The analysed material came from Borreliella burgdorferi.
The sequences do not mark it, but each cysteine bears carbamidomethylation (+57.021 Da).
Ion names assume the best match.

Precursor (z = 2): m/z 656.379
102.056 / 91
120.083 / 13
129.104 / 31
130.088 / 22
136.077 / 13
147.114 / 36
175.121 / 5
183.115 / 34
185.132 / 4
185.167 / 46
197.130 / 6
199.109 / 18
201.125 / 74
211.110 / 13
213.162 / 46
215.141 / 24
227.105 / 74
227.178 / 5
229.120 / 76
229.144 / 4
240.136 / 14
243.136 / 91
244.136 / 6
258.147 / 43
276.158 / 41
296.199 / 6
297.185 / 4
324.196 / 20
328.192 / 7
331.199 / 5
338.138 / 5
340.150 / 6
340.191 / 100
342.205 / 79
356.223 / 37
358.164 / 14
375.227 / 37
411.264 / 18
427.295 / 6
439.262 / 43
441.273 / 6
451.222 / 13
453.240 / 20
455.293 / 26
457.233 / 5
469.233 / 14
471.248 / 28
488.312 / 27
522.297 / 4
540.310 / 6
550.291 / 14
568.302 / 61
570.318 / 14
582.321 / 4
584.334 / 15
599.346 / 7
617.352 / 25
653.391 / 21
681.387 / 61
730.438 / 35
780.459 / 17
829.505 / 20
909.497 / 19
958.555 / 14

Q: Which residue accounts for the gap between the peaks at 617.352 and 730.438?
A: Gap 113.086: leucine or isoleucine (L/I), residue mass 113.084.

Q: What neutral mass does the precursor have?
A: It comes to 1310.743 Da, via (m/z − 1.00728) × 2.

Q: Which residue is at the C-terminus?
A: K, lysine.

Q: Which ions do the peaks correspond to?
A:
147.114	y1
617.352	y5
730.438	y6
227.105	b2
340.191	b3
582.321	b5
129.104	y1-H2O
130.088	y1-NH3
599.346	y5-H2O
199.109	a2
102.056	immonium E

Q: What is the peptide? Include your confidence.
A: PELKNLLN[+0.9840]ELK (95%)

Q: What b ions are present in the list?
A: b2, b3 and b5.

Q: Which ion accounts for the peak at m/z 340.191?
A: m/z 340.191 is identified as b3, representing the first 3 residues (PEL), charge 1+.

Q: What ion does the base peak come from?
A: m/z 340.191 is labelled b3, which refers to the first 3 residues (PEL), charge 1+.

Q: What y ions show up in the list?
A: y1, y5 and y6.